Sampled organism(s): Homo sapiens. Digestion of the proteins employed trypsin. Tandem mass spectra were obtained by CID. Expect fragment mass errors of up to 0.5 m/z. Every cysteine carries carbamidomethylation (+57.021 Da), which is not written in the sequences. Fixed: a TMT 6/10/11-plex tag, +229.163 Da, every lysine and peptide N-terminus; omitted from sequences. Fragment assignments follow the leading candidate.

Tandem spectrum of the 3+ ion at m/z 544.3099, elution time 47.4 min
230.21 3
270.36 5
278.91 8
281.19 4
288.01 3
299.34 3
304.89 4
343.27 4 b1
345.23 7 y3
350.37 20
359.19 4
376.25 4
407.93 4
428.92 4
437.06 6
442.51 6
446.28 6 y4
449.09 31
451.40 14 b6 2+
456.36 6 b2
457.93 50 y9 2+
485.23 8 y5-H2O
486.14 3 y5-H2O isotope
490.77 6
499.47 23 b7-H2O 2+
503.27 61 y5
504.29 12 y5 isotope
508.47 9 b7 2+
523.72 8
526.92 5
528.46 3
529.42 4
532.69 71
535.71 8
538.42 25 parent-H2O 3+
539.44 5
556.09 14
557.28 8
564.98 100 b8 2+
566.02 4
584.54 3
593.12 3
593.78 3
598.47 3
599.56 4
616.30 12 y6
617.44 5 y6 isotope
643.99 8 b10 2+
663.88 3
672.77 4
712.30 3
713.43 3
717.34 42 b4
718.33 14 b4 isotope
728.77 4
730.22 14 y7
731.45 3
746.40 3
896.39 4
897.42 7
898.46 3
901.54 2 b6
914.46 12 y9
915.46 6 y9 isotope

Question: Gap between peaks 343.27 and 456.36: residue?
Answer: The spacing comes out at 113.09. That corresponds to leucine or isoleucine (L/I), residue mass 113.08.

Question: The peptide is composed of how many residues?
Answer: Residues: 13.

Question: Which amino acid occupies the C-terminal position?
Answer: Arginine [R].

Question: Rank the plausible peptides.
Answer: ILTCPSNLGTGLR, 0.99